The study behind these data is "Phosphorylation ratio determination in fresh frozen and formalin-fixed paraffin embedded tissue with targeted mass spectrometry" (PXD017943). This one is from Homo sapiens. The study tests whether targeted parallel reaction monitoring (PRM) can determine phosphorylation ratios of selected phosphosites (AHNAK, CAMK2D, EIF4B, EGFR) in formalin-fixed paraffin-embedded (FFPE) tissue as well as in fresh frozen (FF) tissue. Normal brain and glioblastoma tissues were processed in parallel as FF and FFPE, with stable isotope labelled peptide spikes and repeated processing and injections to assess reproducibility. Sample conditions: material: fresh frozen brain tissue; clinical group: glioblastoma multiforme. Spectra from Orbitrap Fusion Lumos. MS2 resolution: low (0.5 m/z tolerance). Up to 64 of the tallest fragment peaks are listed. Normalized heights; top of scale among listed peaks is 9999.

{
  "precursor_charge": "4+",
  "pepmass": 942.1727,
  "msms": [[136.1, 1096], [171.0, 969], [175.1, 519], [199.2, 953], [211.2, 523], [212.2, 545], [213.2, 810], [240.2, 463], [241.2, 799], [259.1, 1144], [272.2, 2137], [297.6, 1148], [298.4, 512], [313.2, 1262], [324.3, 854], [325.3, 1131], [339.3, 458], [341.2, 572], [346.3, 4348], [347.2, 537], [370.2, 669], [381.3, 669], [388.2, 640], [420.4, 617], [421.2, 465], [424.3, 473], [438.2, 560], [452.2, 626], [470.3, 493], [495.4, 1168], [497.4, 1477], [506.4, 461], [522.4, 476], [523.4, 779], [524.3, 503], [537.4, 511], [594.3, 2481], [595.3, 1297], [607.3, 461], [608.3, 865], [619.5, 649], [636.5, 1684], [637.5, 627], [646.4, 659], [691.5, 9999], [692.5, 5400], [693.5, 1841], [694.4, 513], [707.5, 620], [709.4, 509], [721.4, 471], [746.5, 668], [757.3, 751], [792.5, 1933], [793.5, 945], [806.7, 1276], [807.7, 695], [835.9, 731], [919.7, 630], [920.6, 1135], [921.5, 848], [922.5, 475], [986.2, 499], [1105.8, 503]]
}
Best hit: VVNPLIGLLGEYGGDS(+79.97)DYEEEEEEEQTPPPQPR
Chance of being right: 70%
Could also be: VVNPLIGLLGEYGGDSDY(+79.97)EEEEEEEQTPPPQPR [10%]; VVNPLIGLLGEY(+79.97)GGDSDYEEEEEEEQTPPPQPR [10%]
These differ only in where the modification sits.
Protein match: RNA-binding protein 6 (RBM6, P78332); Precursor neutral mass: 3764.662 Da
Fragment ions, taking the likeliest candidate: 175.1 y1; 272.2 y2; 497.4 y4; 594.3 y5; 691.5 y6; 346.3 y6++; 792.5 y7; 920.6 y8; 199.2 b2; 313.2 b3; 523.4 b5; 636.5 b6; 806.7 b8; 919.7 b9; 1105.8 b11; 506.4 b5-NH3; 619.5 b6-NH3; 495.4 a5; 136.1 Imm-Y; 595.3 y5 isotope; 637.5 b6 isotope; 692.5 y6 isotope; 793.5 y7 isotope; 807.7 b8 isotope; 921.5 y8 isotope